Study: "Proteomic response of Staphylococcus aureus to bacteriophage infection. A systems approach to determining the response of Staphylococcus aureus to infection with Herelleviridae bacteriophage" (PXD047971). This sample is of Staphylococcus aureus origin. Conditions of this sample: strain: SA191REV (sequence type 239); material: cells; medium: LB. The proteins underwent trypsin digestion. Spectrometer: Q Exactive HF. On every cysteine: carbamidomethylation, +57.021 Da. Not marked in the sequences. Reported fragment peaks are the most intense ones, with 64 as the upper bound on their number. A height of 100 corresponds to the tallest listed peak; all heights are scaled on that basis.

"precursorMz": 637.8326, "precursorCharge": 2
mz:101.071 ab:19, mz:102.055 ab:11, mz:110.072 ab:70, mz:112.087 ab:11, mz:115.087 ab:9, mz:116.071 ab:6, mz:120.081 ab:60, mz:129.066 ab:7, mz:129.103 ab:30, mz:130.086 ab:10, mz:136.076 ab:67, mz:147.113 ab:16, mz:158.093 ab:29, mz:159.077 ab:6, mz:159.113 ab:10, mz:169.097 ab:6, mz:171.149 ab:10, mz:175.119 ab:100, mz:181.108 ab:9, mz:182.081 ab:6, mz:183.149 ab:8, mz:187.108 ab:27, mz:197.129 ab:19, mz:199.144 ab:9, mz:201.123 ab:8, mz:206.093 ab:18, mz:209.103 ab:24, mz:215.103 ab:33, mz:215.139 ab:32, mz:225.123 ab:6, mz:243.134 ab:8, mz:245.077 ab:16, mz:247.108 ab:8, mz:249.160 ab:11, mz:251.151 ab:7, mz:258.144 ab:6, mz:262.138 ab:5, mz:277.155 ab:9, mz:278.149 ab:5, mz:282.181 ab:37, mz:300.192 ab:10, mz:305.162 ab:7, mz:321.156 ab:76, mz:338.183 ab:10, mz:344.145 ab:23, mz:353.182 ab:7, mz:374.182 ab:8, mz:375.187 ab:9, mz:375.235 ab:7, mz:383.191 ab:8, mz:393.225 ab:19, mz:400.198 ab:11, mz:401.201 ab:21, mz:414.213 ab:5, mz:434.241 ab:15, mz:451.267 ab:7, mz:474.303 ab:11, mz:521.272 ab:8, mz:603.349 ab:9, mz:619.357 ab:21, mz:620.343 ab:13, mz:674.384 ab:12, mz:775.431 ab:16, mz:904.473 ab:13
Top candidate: EIQETAEVLSR 0.99
Calculated mass: 1273.6514 Da; Precursor mass error: -0.6 ppm; From protein: ATP-dependent Clp protease ATP-binding subunit ClpL (clpL, Q99R88); Organism: Staphylococcus aureus; Residues whose order the peaks leave open: E1-I2, L9-S10
Peaks accounted for: 175.119 [y1]; 375.235 [y3]; 474.303 [y4]; 603.349 [y5]; 674.384 [y6]; 775.431 [y7]; 904.473 [y8]; 243.134 [b2]; 158.093 [y1-NH3]; 225.123 [b2-H2O]; 353.182 [b3-H2O]; 102.055 [a1]; 215.139 [a2]; 282.181 [int(VLS-H2O)]; 300.192 [int(VLS)]; 401.201 [int(TAEV)]; 101.071 [imm(Q)]; 112.087 [imm(R-NH3)]